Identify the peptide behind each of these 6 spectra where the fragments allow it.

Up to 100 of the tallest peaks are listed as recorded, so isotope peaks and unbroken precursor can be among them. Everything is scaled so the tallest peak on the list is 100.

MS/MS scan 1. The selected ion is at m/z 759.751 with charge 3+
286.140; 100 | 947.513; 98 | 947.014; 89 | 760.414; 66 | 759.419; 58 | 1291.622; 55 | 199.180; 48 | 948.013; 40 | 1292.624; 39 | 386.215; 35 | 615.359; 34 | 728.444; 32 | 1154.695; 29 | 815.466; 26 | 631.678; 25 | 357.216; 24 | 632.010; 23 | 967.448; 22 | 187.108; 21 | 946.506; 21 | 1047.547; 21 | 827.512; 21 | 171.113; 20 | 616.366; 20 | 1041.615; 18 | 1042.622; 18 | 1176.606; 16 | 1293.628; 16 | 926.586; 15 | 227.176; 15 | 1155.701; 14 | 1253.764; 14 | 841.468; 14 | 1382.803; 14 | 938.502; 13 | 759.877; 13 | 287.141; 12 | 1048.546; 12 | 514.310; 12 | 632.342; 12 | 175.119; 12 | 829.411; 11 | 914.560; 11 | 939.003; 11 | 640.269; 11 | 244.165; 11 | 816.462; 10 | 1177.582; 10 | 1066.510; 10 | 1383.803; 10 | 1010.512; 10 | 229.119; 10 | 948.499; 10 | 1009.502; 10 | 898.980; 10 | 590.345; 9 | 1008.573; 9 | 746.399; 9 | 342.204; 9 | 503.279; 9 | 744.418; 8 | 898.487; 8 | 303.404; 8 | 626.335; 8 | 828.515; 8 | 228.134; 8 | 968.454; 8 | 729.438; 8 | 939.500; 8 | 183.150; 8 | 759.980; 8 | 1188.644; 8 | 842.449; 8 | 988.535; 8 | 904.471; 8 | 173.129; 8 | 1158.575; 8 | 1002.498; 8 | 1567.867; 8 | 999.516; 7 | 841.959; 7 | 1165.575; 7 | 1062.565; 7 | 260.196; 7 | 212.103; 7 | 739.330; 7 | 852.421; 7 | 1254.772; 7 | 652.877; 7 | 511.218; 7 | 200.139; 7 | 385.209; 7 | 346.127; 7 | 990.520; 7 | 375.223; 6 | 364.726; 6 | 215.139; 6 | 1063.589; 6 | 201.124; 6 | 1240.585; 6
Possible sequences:
1. VADVPNNGQEVLDVVITKPNR (confidence 0.99)
Share of listed intensity explained: 50%; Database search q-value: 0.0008
Fragment annotation: 175.119 is y1; 386.215 is y3; 514.310 is y4; 615.359 is y5; 728.444 is y6; 364.726 is y6++; 827.512 is y7; 926.586 is y8; 1041.615 is y9; 1154.695 is y10; 1253.764 is y11; 1382.803 is y12; 1567.867 is y14; 841.468 is y15++; 898.487 is y16++; 947.014 is y17++; 171.113 is b2; 286.140 is b3; 385.209 is b4; 946.506 is b18++; 938.502 is y17-NH3++; 357.216 is a4; 201.124 is internal-EV-CO; 212.103 is internal-PN; 215.139 is internal-IT; 229.119 is internal-EV; 342.204 is internal-EVL; 640.269 is internal-PNNGQE; 287.141 is b3 isotope; 616.366 is y5 isotope; 828.515 is y7 isotope; 939.003 is y17-NH3++ isotope; 939.500 is y17-NH3++ 2nd isotope; 947.513 is y17++ isotope; 948.013 is y17++ 2nd isotope; 1042.622 is y9 isotope; 1155.701 is y10 isotope; 1254.772 is y11 isotope; 1383.803 is y12 isotope

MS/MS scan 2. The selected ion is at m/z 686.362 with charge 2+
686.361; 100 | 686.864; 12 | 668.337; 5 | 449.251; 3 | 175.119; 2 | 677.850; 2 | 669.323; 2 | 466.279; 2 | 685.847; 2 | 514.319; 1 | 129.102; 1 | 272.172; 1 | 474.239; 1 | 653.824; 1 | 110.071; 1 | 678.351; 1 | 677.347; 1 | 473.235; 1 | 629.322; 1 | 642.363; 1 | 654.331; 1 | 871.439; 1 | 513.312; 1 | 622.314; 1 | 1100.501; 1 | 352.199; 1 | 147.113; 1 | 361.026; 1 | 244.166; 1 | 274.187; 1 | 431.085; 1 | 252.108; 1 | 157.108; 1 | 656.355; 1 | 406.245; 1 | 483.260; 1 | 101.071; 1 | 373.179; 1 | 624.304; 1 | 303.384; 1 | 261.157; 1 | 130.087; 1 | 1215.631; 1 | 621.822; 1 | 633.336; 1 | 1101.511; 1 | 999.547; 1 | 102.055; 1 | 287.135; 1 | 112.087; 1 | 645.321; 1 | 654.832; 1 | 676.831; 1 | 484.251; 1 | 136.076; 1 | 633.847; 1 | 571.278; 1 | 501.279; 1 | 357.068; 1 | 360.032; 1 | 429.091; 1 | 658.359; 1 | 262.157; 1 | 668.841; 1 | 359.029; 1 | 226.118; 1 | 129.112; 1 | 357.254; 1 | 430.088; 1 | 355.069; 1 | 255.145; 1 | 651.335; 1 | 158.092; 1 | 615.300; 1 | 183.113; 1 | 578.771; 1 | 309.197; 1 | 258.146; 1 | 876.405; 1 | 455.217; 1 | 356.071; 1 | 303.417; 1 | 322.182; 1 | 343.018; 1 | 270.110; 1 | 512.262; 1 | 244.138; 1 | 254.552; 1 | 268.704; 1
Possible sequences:
1. RSEKPPAGSIC[Propionamide]R (confidence 0.55)
Fragment annotation: 175.119 is y1; 677.347 is y6; 871.439 is y8; 999.547 is y9; 1215.631 is y11; 244.138 is b2; 373.179 is b3; 501.279 is b4; 157.108 is y1-H2O; 158.092 is y1-NH3; 483.260 is b4-H2O; 484.251 is b4-NH3; 129.112 is a1; 677.850 is p-NH3++; 686.361 is p++; 102.055 is immonium E; 112.087 is immonium R-NH3; 678.351 is p-NH3++ isotope; 686.864 is p++ isotope

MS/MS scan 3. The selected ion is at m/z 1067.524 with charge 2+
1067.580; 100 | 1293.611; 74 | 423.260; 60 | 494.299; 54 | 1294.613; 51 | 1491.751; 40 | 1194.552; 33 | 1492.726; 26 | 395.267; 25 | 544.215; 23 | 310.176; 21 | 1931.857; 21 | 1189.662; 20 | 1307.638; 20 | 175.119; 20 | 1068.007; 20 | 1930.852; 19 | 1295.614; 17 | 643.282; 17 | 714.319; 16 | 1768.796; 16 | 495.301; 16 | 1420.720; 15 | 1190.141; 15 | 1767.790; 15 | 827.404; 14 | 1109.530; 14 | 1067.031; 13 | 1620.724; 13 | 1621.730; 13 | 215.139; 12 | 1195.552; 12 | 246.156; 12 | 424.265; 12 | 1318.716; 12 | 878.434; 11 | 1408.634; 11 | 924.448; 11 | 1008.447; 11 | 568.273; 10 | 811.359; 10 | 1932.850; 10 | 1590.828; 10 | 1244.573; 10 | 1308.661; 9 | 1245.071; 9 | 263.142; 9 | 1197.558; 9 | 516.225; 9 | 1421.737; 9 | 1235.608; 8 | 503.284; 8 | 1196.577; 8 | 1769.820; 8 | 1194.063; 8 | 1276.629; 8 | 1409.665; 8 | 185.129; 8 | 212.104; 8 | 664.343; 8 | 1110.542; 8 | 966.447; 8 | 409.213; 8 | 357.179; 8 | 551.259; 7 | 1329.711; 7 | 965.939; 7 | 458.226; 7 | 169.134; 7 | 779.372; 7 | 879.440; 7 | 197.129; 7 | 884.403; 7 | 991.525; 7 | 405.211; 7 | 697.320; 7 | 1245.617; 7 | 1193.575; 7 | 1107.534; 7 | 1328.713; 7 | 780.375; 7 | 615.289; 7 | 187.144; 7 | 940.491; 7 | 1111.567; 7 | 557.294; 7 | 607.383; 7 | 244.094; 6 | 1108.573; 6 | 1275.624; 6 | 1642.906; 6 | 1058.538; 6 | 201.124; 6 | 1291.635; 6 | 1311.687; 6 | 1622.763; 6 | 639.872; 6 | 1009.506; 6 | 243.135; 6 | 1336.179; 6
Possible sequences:
1. [Carbamidomethyl]-FSDHVALLSVFQAWDDAR (confidence 0.35)
2. FSDH[Carbamidomethyl]VALLSVFQAWDDAR (confidence 0.30)
3. FSD[Carbamidomethyl]HVALLSVFQAWDDAR (confidence 0.05)
Localization is not certain.
Fragment annotation for the first candidate: 175.119 is y1; 246.156 is y2; 1008.447 is y8; 1107.534 is y9; 1194.552 is y10; 1307.638 is y11; 1420.720 is y12; 1491.751 is y13; 1590.828 is y14; 544.215 is b4; 643.282 is b5; 714.319 is b6; 827.404 is b7; 940.491 is b8; 1009.506 is b9-H2O; 1108.573 is b10-H2O; 878.434 is b15-H2O++; 615.289 is a5; 1195.552 is y10 isotope

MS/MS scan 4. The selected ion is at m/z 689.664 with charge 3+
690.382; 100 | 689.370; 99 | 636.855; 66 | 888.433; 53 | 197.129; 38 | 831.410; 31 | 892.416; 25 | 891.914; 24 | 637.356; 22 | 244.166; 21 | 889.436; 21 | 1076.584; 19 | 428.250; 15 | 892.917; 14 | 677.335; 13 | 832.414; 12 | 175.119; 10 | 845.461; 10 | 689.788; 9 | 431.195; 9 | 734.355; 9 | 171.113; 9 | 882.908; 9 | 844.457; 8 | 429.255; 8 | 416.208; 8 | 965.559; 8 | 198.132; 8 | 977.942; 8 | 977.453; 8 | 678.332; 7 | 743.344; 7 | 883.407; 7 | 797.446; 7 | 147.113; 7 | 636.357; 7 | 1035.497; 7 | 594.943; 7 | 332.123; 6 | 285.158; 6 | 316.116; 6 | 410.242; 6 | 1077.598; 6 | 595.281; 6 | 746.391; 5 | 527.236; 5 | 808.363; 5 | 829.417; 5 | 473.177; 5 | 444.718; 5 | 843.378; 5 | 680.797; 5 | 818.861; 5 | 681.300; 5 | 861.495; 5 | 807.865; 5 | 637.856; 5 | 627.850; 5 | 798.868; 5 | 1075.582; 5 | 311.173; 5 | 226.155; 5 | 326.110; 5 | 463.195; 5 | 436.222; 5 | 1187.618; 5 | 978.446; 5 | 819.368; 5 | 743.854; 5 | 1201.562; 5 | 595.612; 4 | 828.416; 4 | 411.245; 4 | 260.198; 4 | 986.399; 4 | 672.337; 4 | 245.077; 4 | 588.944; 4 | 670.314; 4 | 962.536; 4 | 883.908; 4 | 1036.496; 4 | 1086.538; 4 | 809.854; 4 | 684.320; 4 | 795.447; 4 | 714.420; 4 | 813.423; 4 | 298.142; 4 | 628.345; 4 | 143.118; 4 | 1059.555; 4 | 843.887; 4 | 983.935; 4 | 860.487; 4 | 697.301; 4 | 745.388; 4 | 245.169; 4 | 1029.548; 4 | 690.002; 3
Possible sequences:
1. LGNPAEFHDSSDHHTFKK (confidence 0.99)
Share of listed intensity explained: 19%; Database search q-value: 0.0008
Fragment annotation: 147.113 is y1; 797.446 is y6; 1086.538 is y9; 1201.562 is y10; 743.344 is y12++; 807.865 is y13++; 843.378 is y14++; 891.914 is y15++; 594.943 is y15+++; 977.453 is y17++; 171.113 is b2; 285.158 is b3; 734.355 is y12-H2O++; 798.868 is y13-H2O++; 882.908 is y15-H2O++; 436.222 is b5-NH3; 143.118 is a2; 595.281 is y15+++ isotope; 595.612 is y15+++ 2nd isotope; 808.363 is y13++ isotope; 843.887 is y14++ isotope; 883.407 is y15-H2O++ isotope; 883.908 is y15-H2O++ 2nd isotope; 892.416 is y15++ isotope; 892.917 is y15++ 2nd isotope

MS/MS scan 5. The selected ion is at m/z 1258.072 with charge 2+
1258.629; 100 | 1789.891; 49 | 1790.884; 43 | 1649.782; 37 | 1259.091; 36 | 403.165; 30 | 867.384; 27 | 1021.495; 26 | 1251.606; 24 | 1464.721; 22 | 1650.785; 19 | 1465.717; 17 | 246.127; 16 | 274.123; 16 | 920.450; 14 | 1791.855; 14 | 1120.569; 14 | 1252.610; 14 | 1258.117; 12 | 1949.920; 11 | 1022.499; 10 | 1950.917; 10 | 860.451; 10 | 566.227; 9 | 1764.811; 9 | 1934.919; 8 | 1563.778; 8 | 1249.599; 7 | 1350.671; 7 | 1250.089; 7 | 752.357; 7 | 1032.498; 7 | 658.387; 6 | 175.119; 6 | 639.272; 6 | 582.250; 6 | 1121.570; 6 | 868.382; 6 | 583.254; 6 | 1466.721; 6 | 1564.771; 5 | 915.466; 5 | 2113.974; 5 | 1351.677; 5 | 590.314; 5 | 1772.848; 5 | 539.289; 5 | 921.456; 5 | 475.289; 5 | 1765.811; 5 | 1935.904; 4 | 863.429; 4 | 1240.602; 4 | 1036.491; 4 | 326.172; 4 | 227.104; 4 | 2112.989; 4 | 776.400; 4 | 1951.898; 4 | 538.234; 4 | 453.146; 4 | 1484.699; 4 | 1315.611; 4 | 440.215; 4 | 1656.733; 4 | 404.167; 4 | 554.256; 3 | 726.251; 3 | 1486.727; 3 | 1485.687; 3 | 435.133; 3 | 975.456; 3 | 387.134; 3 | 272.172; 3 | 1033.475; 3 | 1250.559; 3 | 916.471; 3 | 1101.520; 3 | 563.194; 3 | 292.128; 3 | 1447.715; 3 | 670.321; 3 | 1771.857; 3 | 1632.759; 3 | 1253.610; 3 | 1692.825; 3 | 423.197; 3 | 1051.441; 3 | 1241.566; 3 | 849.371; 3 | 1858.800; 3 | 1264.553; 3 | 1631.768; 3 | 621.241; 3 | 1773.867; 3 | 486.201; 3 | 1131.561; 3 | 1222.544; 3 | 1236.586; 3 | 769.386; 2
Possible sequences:
1. C[Propionamide]VEYC[Carbamidomethyl]PEVNVMVTGSWDQTVK (confidence 0.75)
Fragment annotation: 475.289 is y4; 590.314 is y5; 776.400 is y6; 863.429 is y7; 920.450 is y8; 1021.495 is y9; 1120.569 is y10; 1251.606 is y11; 1350.671 is y12; 1464.721 is y13; 1563.778 is y14; 1692.825 is y15; 1789.891 is y16; 1949.920 is y17; 975.456 is y17++; 2112.989 is y18; 274.123 is b2; 403.165 is b3; 566.227 is b4; 726.251 is b5; 1051.441 is b8; 1264.553 is b10; 1447.715 is y13-NH3; 1771.857 is y16-H2O; 1772.848 is y16-NH3; 246.127 is a2; 538.234 is a4; 227.104 is internal-PE; 326.172 is internal-PEV; 387.134 is internal-C[Carbamidomethyl]PE; 435.133 is internal-EYC[Carbamidomethyl]-H2O; 440.215 is internal-PEVN; 453.146 is internal-EYC[Carbamidomethyl]; 486.201 is internal-C[Carbamidomethyl]PEV; 670.321 is internal-PEVNVM; 404.167 is b3 isotope; 921.456 is y8 isotope; 1022.499 is y9 isotope; 1121.570 is y10 isotope; 1252.610 is y11 isotope; 1253.610 is y11 2nd isotope; 1351.677 is y12 isotope; 1465.717 is y13 isotope; 1466.721 is y13 2nd isotope; 1564.771 is y14 isotope; 1790.884 is y16 isotope; 1950.917 is y17 isotope

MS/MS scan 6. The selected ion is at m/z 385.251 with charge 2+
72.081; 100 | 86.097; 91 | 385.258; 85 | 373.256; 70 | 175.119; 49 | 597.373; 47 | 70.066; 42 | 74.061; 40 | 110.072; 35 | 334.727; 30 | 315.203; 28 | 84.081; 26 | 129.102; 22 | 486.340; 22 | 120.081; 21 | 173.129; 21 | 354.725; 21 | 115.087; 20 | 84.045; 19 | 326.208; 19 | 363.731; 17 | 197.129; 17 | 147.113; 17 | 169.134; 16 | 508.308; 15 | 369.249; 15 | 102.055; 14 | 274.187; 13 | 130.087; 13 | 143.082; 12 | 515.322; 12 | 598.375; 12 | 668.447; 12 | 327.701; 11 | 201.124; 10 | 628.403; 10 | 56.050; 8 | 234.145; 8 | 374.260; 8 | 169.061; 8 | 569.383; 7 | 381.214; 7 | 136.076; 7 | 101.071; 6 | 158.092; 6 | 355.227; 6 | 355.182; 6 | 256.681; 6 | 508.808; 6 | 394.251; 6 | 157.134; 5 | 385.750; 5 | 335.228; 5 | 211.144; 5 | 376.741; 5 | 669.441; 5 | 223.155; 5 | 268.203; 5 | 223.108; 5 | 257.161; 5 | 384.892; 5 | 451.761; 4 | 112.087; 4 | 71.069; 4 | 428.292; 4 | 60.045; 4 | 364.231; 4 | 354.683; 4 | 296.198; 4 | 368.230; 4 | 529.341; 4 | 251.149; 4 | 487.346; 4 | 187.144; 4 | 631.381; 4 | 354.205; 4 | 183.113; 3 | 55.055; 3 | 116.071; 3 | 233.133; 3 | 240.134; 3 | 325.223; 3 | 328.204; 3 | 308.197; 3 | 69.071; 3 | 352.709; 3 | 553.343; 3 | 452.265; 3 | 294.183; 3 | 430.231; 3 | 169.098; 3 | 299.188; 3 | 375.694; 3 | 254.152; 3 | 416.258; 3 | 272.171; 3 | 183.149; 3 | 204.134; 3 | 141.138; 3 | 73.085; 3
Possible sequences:
1. TVT[Dehydrated]IVVR (confidence 0.90)
Share of listed intensity explained: 42%; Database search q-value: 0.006
Fragment annotation: 175.119 is y1; 274.187 is y2; 373.256 is y3; 486.340 is y4; 569.383 is y5; 668.447 is y6; 334.727 is y6++; 201.124 is b2; 158.092 is y1-NH3; 257.161 is y2-NH3; 183.113 is b2-H2O; 74.061 is a1; 173.129 is a2; 376.741 is p-NH3++; 169.134 is internal-T[Dehydrated]I-CO; 197.129 is internal-T[Dehydrated]I; 296.198 is internal-VT[Dehydrated]I; 72.081 is immonium V; 86.097 is immonium L/I; 112.087 is immonium R-NH3; 73.085 is immonium V isotope; 335.228 is y6++ isotope; 374.260 is y3 isotope; 487.346 is y4 isotope

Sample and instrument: The sample was taken from Homo sapiens. The study examines how H3.3K27M oncohistones drive CREB5/ID1 expression to sustain stem-like states in diffuse intrinsic pontine glioma (DIPG) cells, and how CREB5 works with the chromatin remodeler BRG1. This dataset is an anti-Flag immunoprecipitation mass spectrometry experiment in DIPG cells, comparing a Flag-tagged bait with an empty vector control. The peptides result from digestion with trypsin. The fragmentation method was HCD, and the measurements were made on Q Exactive HF.